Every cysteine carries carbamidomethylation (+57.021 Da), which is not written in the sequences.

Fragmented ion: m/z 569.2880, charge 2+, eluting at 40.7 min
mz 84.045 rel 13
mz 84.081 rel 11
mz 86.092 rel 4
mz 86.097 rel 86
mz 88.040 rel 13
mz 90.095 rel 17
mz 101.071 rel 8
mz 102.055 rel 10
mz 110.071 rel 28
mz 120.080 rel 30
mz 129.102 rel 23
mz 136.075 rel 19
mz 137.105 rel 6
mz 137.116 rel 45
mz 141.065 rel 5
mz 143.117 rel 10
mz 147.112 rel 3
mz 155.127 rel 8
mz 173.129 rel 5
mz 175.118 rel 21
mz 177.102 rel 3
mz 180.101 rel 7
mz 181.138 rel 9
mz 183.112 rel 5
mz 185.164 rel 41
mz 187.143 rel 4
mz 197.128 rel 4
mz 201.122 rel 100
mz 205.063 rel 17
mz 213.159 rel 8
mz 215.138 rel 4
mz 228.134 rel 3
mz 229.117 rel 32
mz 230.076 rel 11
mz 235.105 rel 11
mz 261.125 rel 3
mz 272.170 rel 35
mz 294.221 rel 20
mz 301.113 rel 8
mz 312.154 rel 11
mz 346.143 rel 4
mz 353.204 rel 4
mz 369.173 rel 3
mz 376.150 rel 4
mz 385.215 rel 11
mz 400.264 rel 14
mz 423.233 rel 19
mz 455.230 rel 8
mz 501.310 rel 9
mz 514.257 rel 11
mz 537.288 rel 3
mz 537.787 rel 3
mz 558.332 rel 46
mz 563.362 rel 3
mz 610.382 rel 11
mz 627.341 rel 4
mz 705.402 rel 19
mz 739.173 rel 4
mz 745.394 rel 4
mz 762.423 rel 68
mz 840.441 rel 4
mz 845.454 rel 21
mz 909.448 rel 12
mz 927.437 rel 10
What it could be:
1) DLM[Oxidation]GFGTKPR 99%
Molecular formula: C49H80N14O15S; Monoisotopic mass: 1136.5648 Da; Precursor error: -3.0 ppm; From protein: Serine/threonine-protein kinase mTOR (MTOR, P42345); Position in protein: 302-311; Taxon: Homo sapiens; Residues the ladder does not order: D1-L2
Fragment annotation:
175.118 → y1 +R
272.170 → y2 +P
400.264 → y3 +K
501.310 → y4 +T
558.332 → y5 +G
705.402 → y6 +F
353.204 → y6 2+
762.423 → y7 +G
909.448 → y8 +M[Oxidation]
455.230 → y8 2+
229.117 → b2 +DL
376.150 → b3 +M[Oxidation]
745.394 → y7-NH3
845.454 → y8-CH4SO
423.233 → y8-CH4SO 2+
312.154 → b3-CH4SO
369.173 → b4-CH4SO
88.040 → a1
201.122 → a2
537.288 → prec-CH4SO 2+
205.063 → internal M[Oxidation]G
261.125 → internal LM[Oxidation]
84.081 → imm K-NH3
86.097 → imm L/I
120.080 → imm F
537.787 → prec-CH4SO 2+ M+1

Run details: The sample was obtained from Homo sapiens. Sample details: strain: HEK293; material: NOX4 co-immunoprecipitate from cell lysate; treatment: bait: anti-NOX4 antibody; mixed: NOX4 overexpressing versus control HEK293 cells; fraction: gel slice 08. Digestion: trypsin. How were the ions fragmented? By HCD.